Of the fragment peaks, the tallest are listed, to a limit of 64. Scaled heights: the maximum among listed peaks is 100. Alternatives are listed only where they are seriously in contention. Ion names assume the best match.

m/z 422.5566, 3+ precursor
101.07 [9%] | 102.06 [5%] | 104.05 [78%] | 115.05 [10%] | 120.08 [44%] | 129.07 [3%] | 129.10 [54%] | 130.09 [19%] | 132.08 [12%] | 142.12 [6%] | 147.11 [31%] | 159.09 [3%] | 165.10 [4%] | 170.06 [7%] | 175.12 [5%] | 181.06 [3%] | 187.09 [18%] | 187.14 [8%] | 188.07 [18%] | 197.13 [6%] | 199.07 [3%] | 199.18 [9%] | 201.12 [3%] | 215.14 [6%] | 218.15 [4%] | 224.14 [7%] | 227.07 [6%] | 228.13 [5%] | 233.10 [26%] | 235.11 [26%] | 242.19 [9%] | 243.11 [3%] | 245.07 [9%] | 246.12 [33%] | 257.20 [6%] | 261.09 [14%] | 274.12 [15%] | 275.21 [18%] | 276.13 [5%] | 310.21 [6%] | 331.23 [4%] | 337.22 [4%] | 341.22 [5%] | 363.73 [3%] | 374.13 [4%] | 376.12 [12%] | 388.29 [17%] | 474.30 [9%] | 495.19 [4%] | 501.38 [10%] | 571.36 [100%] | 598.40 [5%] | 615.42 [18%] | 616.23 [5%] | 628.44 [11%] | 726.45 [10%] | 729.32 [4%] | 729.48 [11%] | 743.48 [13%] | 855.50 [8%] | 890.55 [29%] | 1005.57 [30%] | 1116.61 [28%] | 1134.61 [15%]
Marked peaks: 147.11 [y1 +K] | 275.21 [y2 +K] | 388.29 [y3 +L] | 501.38 [y4 +L] | 615.42 [y5 +N] | 743.48 [y6 +Q] | 890.55 [y7 +F] | 1005.57 [y8 +D] | 1134.61 [y9 +E] | 261.09 [b2 +ME] | 376.12 [b3 +D] | 129.10 [y1-H2O] | 130.09 [y1-NH3] | 257.20 [y2-H2O] | 598.40 [y5-NH3] | 726.45 [y6-NH3] | 363.73 [y6-NH3(2+)] | 1116.61 [y9-H2O] | 233.10 [a2] | 227.07 [internal-ED-H2O] | 228.13 [internal-NL] | 242.19 [internal-LK] | 243.11 [internal-QN] | 245.07 [internal-ED] | 276.13 [internal-FQ] | 341.22 [internal-NLL] | 101.07 [imm Q] | 102.06 [imm E] | 104.05 [imm M] | 120.08 [imm F]
Putative IDs:
- MEDFQNLLKK (near certain)
Monoisotopic mass: 1264.6486 Da | Mass error: -0.5 ppm | Intensity explained: 59% | Backbone bonds with an ion: 9 of 9 | Protein's organism: Nematostella vectensis | Neutral mass: 1264.648 Da | Order taken from the database: none

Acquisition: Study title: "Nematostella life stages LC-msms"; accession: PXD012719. Source organism: Nematostella vectensis. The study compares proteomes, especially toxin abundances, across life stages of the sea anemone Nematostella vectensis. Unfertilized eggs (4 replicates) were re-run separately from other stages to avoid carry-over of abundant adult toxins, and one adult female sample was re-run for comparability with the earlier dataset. Protein cleavage by trypsin. Instrument | Q Exactive. The peak lists were processed by MaxQuant, which moves fragments of known charge to their 1+ m/z.